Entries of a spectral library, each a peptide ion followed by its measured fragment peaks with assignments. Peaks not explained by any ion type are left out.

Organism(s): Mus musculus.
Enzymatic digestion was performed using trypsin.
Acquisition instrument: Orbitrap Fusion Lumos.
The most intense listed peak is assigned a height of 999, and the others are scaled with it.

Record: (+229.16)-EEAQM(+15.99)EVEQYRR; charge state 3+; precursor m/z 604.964
1. 136.076 / 59 imm. Y
2. 158.093 / 62 y1-NH3
3. 175.119 / 498 y1
4. 230.171 / 167 cleaved tag
5. 311.675 / 175 y4^2
6. 331.219 / 88 y2
7. 359.213 / 129 b1
8. 425.731 / 210 y6^2
9. 460.261 / 80 a2
10. 477.257 / 98 y3-NH3
11. 481.247 / 64 y7-H2O^2
12. 488.256 / 423 b2
13. 531.299 / 97 a3
14. 559.293 / 533 b3
15. 583.631 / 999 precursor-CH4SO^3
16. 622.343 / 57 y4
17. 659.357 / 138 a4
18. 687.352 / 442 b4
19. 734.359 / 293 y5-NH3
20. 751.385 / 58 y5
21. 770.389 / 212 b5-CH4SO
22. 833.427 / 170 y6-NH3
23. 899.431 / 239 b6-CH4SO
24. 962.470 / 97 y7-NH3
Estimated confidence: near certain

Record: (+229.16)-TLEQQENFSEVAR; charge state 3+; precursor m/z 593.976
1. 120.081 / 656 imm. F
2. 158.093 / 208 y1-NH3
3. 175.119 / 795 y1
4. 230.171 / 903 cleaved tag
5. 331.219 / 583 b1
6. 345.225 / 234 y3
7. 444.303 / 834 b2
8. 474.267 / 204 y4
9. 561.300 / 376 y5
10. 573.345 / 999 b3
11. 701.405 / 486 b4
12. 708.368 / 234 y6
13. 822.412 / 390 y7
Estimated confidence: near certain

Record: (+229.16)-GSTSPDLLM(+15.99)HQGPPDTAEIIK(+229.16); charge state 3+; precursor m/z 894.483
1. 213.087 / 105 int(PD)
2. 230.170 / 295 cleaved tag
3. 266.125 / 99 int(HQ)
4. 287.192 / 42 b1
5. 310.140 / 72 int(PPD)
6. 326.171 / 35 int(PDL)
7. 374.224 / 60 b2
8. 376.276 / 356 y1
9. 447.277 / 45 a3
10. 475.272 / 100 b3
11. 489.360 / 260 y2
12. 514.215 / 48 int(PDTAE)
13. 534.309 / 73 a4
14. 544.294 / 55 b4-H2O
15. 562.304 / 304 b4
16. 602.445 / 159 y3
17. 606.856 / 64 y9^2
18. 607.358 / 73 y9^2+i
19. 611.268 / 82 int(PPDTAE)
20. 731.487 / 91 y4
21. 774.384 / 999 b6
22. 802.524 / 98 y5
23. 859.473 / 50 a7
24. 887.468 / 471 b7
25. 903.571 / 121 y6
26. 972.556 / 66 a8
27. 1000.552 / 335 b8
28. 1018.595 / 49 y7
29. 1083.588 / 205 b9-CH4SO
30. 1115.651 / 100 y8
31. 1147.587 / 67 b9
32. 1212.704 / 87 y9
33. 1269.725 / 112 y10
Estimated confidence: near certain

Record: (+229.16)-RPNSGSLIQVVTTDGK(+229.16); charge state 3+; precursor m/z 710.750
1. 200.140 / 72 int(QV-CO)
2. 228.135 / 56 int(QV)
3. 230.171 / 448 cleaved tag
4. 242.150 / 56 int(IQ)
5. 376.277 / 183 y1
6. 386.272 / 82 b1
7. 414.731 / 287 b6^2
8. 433.298 / 999 y2
9. 471.273 / 477 b7^2
10. 527.815 / 371 b8^2
11. 548.325 / 373 y3
12. 591.845 / 968 b9^2
13. 641.379 / 136 b10^2
14. 649.373 / 363 y4
15. 750.421 / 517 y5
16. 800.459 / 57 a6
17. 811.428 / 95 b6-NH3
18. 828.454 / 177 b6
19. 849.489 / 315 y6
20. 913.543 / 306 a7
21. 924.512 / 89 b7-NH3
22. 941.538 / 340 b7
23. 948.558 / 122 y7
24. 1026.626 / 295 a8
25. 1054.622 / 246 b8
26. 1154.685 / 131 a9
27. 1182.680 / 222 b9
Estimated confidence: near certain